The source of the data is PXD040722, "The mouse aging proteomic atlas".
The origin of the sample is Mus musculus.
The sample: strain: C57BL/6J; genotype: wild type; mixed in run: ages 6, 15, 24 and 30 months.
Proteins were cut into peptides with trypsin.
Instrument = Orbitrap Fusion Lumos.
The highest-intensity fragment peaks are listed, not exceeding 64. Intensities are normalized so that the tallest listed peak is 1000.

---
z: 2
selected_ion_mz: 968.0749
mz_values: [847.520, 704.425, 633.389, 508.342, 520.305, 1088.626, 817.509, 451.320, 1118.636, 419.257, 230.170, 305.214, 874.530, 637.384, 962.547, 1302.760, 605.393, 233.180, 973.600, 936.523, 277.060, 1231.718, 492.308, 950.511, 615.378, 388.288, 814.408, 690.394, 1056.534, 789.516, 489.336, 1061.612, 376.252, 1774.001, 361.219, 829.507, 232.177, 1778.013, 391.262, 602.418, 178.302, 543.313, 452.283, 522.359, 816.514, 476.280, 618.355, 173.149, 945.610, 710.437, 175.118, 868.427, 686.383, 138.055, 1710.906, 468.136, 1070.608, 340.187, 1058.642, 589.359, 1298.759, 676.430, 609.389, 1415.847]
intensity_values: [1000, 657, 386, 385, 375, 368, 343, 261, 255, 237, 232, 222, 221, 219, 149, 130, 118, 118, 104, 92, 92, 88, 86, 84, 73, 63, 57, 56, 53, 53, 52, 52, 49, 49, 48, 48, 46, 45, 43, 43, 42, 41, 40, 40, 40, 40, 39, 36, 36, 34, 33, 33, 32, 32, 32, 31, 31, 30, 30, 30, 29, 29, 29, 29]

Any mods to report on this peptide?
Yes, list a TMTpro tag on the N-terminus and a TMTpro tag on K13.

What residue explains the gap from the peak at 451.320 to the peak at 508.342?
Delta = 57.022; match: glycine (G) (residue mass 57.021).

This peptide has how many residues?
Its length is 13 residues.

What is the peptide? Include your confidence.
(+304.21)-NTIAIGVDPLEGK(+304.21), very high, 99%

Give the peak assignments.
451.32 y1 | 508.34 y2 | 637.38 y3 | 847.52 y5 | 962.55 y6 | 1061.61 y7 | 1118.64 y8 | 1231.72 y9 | 1302.76 y10 | 1415.85 y11 | 419.26 b1 | 520.31 b2 | 633.39 b3 | 704.43 b4 | 817.51 b5 | 874.53 b6 | 973.60 b7 | 1088.63 b8 | 1298.76 b10 | 829.51 y5-H2O | 615.38 b3-H2O | 1070.61 b8-H2O | 391.26 a1 | 492.31 a2 | 605.39 a3 | 676.43 a4 | 789.52 a5 | 945.61 a7 | 340.19 internal PLE | 305.21 tag ion